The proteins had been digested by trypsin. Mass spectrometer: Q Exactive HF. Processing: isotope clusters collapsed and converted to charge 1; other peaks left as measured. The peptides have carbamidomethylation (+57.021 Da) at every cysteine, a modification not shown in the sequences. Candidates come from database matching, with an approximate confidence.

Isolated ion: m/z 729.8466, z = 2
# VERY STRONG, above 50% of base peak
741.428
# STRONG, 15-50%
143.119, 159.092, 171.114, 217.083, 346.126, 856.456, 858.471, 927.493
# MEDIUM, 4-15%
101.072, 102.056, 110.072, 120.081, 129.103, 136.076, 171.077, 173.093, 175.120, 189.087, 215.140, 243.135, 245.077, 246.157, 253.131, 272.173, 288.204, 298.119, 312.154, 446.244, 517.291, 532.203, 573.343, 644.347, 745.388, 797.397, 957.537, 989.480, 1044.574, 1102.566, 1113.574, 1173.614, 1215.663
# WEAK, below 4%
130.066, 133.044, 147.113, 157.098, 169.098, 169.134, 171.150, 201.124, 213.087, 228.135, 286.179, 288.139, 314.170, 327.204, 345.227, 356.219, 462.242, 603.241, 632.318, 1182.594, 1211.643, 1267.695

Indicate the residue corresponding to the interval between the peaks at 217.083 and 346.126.
Observed difference: 129.043. Matching residue: glutamate (E). Residue mass: 129.043.

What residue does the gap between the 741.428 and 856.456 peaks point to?
The match is aspartate (D): gap 115.028, residue mass 115.027.

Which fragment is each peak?
175.120 is y1+ | 272.173 is y2+ | 573.343 is y5+ | 741.428 is y7+ | 856.456 is y8+ | 927.493 is y9+ | 1113.574 is y10+ | 217.083 is b2+ | 346.126 is b3+ | 532.203 is b4+ | 603.241 is b5+ | 189.087 is a2+ | 169.098 is int PA | 213.087 is int DP | 215.140 is int TI | 245.077 is int DE | 102.056 is Imm-E | 159.092 is Imm-W

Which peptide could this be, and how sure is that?
#1 TDEWADPASTIPR (0.99)

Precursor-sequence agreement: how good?
Error in ppm: 0.0 (calculated m/z 729.8466).

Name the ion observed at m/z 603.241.
What appears at m/z 603.241 is b5+, namely the first 5 residues (TDEWA), charge 1+.

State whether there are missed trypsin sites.
There are none.

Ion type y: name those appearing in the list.
y1, y2, y5, y7, y8, y9 and y10.